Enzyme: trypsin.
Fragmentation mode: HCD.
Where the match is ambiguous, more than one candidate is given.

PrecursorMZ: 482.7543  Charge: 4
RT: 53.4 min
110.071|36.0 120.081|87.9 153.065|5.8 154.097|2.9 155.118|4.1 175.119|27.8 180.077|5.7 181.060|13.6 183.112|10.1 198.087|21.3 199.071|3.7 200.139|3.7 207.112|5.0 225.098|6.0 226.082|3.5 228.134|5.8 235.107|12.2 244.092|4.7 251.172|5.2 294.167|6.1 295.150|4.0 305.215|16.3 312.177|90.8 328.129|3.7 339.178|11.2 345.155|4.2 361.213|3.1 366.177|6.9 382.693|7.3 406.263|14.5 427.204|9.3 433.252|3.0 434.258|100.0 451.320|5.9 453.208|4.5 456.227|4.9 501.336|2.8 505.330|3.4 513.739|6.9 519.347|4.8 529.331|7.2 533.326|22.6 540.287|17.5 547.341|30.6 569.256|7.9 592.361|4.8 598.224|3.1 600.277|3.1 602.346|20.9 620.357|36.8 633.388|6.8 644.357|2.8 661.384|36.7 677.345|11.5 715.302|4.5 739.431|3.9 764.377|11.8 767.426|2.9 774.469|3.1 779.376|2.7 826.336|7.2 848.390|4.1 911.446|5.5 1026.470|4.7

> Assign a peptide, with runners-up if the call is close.
[+304.2071]-ELNLQDFSHLDHR (0.99)

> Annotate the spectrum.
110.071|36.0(immonium H) 120.081|87.9(immonium F) 153.065|5.8(unknown) 154.097|2.9(unknown) 155.118|4.1(unknown) 175.119|27.8(y1) 180.077|5.7(unknown) 181.060|13.6(unknown) 183.112|10.1(unknown) 198.087|21.3(unknown) 199.071|3.7(unknown) 200.139|3.7(internal-LN-CO) 207.112|5.0(internal-FS-CO) 225.098|6.0(internal-SH) 226.082|3.5(unknown) 228.134|5.8(internal-LN) 235.107|12.2(internal-FS) 244.092|4.7(internal-QD) 251.172|5.2(unknown) 294.167|6.1(y2-H2O) 295.150|4.0(y2-NH3) 305.215|16.3(intact tag) 312.177|90.8(y2) 328.129|3.7(unknown) 339.178|11.2(y5(2+)) 345.155|4.2(unknown) 361.213|3.1(unknown) 366.177|6.9(internal-HLD) 382.693|7.3(y6(2+)) 406.263|14.5(a1) 427.204|9.3(y3) 433.252|3.0(unknown) 434.258|100.0(b1) 451.320|5.9(unknown) 453.208|4.5(internal-SHLD) 456.227|4.9(y7(2+)) 501.336|2.8(unknown) 505.330|3.4(unknown) 513.739|6.9(y8(2+)) 519.347|4.8(a2) 529.331|7.2(b2-H2O) 533.326|22.6(unknown) 540.287|17.5(y4) 547.341|30.6(b2) 569.256|7.9(y9-NH3(2+)) 592.361|4.8(unknown) 598.224|3.1(unknown) 600.277|3.1(unknown) 602.346|20.9(unknown) 620.357|36.8(unknown) 633.388|6.8(a3) 644.357|2.8(b3-NH3) 661.384|36.7(b3) 677.345|11.5(y5) 715.302|4.5(unknown) 739.431|3.9(unknown) 764.377|11.8(y6) 767.426|2.9(unknown) 774.469|3.1(b4) 779.376|2.7(unknown) 826.336|7.2(unknown) 848.390|4.1(unknown) 911.446|5.5(y7) 1026.470|4.7(y8)

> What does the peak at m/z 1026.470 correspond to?
Assignment for m/z 1026.470: y8, i.e. the last 8 residues (DFSHLDHR), charge 1+.

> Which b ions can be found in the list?
b1, b2, b3 and b4.